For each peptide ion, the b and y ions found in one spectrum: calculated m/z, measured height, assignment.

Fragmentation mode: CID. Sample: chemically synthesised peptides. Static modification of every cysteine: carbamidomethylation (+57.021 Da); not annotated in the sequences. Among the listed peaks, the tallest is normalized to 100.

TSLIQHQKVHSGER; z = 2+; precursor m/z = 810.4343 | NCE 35
302.171	9	b3
361.183	8	y3
415.255	5	b4
448.215	28	y4
539.281	15	y9++
543.314	4	b5
585.274	95	y5
586.830	22	b10++
603.310	11	y10++
658.857	1	b12++
659.852	31	y11++
680.373	26	b6
684.342	64	y6
716.394	31	y12++
723.378	3	b13++
759.910	13	y13++
812.437	3	y7
936.526	22	b8
940.496	65	y8
1035.595	21	b9
1077.555	100	y9
1172.653	22	b10
1205.613	37	y10
1259.686	6	b11
1316.707	1	b12
1318.698	5	y11
1445.750	17	b13

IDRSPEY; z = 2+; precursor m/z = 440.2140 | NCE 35
182.081	56	y1
229.118	7	b2
285.156	5	b5++
311.124	3	y2
326.158	3	y5++
349.677	43	b6++
385.219	4	b3
408.177	9	y3
472.251	8	b4
495.209	3	y4
569.304	4	b5
651.310	18	y5
698.347	100	b6
766.337	5	y6

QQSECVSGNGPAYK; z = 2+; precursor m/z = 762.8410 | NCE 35
257.124	5	b2
310.176	10	y2
381.213	2	y3
397.196	2	y8++
473.199	6	b4
478.266	17	y4
526.745	5	y10++
535.287	27	y5
591.266	6	y11++
633.230	7	b5
634.782	8	y12++
649.330	9	y6
698.812	34	y13++
706.352	40	y7
732.298	7	b6
793.384	100	y8
819.330	3	b7
892.452	32	y9
990.395	5	b9
1047.416	1	b10
1052.483	39	y10
1181.526	11	y11
1215.506	3	b12
1268.558	24	y12
1378.569	5	b13